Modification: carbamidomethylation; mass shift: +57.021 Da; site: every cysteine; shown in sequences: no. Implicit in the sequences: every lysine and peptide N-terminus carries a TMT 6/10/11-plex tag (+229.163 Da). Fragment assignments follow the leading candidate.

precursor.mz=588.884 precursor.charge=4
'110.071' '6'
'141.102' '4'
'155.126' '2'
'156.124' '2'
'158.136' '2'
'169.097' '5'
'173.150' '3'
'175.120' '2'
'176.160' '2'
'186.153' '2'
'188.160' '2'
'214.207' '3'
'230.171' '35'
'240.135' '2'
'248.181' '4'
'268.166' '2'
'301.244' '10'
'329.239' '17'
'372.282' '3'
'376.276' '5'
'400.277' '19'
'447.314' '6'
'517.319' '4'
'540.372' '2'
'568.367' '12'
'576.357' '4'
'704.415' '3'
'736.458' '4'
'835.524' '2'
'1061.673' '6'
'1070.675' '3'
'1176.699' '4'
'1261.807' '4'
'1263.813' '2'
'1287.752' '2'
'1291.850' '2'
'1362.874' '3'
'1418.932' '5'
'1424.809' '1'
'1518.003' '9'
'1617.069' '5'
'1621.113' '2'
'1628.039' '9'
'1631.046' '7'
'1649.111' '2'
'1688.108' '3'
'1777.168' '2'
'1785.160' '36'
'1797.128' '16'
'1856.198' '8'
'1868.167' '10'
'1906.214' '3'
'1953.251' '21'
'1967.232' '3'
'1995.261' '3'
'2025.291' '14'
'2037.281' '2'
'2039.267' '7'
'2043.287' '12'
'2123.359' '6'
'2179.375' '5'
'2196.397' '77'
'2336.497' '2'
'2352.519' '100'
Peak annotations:
2352.519	precursor
1785.160	y10
230.171	tag ion
1953.251	y12
400.277	b2
329.239	b1
568.367	b4
301.244	a1
1518.003	y7
1856.198	y11
447.314	y2
1061.673	y5
1418.932	y6
376.276	y1
1617.069	y8
736.458	b6
576.357	y3
1906.214	b12
1688.108	y9
704.415	y4
372.282	a2
1291.850	b9
1649.111	b10
1777.168	b11
268.166	PAV internal
835.524	b7
1621.113	a10
540.372	a4
240.135	APA internal
Peptide call: VAPAPAVVKKQEAK [high, 99%]
Calculated monoisotopic mass: 2351.5076 Da
Matched intensity: 58%
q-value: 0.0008
Measured neutral mass: 2351.507 Da
Order not fixed by the main ion series: none

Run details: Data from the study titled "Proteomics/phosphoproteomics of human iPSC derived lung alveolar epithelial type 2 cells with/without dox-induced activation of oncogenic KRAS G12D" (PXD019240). Origin (species): Homo sapiens. Cleaved with trypsin. Instrument = Q Exactive HF-X. Processing: isotope clusters collapsed and converted to charge 1; other peaks left as measured.